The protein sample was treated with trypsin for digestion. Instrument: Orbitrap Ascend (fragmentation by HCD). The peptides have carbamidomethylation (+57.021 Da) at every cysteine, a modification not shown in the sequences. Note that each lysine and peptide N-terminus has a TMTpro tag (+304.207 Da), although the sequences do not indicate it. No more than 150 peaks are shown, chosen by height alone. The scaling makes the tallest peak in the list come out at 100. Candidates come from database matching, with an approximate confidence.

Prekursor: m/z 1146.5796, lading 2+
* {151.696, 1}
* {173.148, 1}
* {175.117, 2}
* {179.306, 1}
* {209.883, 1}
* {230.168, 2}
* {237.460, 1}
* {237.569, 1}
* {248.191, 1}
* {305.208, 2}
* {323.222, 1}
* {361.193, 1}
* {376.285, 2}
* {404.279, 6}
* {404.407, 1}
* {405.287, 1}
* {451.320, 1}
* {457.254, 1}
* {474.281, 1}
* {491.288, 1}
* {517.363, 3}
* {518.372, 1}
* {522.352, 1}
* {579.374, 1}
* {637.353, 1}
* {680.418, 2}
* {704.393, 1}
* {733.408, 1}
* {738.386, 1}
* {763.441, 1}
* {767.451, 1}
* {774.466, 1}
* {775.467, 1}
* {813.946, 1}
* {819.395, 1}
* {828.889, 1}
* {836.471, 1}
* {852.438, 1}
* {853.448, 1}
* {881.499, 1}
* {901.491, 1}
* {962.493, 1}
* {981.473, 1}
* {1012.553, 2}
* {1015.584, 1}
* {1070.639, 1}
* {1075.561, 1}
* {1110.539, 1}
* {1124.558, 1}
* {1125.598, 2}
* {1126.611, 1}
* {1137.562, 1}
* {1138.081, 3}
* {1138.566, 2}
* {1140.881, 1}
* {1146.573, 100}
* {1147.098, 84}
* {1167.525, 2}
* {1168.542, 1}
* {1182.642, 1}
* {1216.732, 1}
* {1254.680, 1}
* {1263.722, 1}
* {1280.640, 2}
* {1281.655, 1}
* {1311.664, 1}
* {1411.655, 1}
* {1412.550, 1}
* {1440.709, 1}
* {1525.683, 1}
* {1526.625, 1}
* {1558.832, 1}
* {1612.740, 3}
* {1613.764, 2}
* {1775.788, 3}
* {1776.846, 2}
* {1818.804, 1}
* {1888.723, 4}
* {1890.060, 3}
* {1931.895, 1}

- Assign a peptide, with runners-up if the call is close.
  VLYSNMLGEENTYLWR
ID confidence: firm, 99%

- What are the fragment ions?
    175.12 y1
  361.19 y2
  376.29 a1
  404.28 b1
  457.25 y3-NH3
  474.28 y3
  517.36 b2
  637.35 y4
  680.42 b3
  738.39 y5
  767.45 b4
  852.44 y6
  853.45 y6 13C
  881.50 b5
  981.47 y7
  1012.55 b6
  1110.54 y8
  1125.60 b7
  1126.61 b7 13C
  1137.56 parent-H2O²⁺
  1138.08 parent-NH3²⁺
  1146.57 parent²⁺
  1167.53 y9
  1182.64 b8
  1280.64 y10
  1311.66 b9
  1411.66 y11
  1440.71 b10
  1525.68 y12
  1612.74 y13
  1775.79 y14

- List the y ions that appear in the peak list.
  y1, y2, y3, y4, y5, y6, y7, y8, y9, y10, y11, y12, y13 and y14.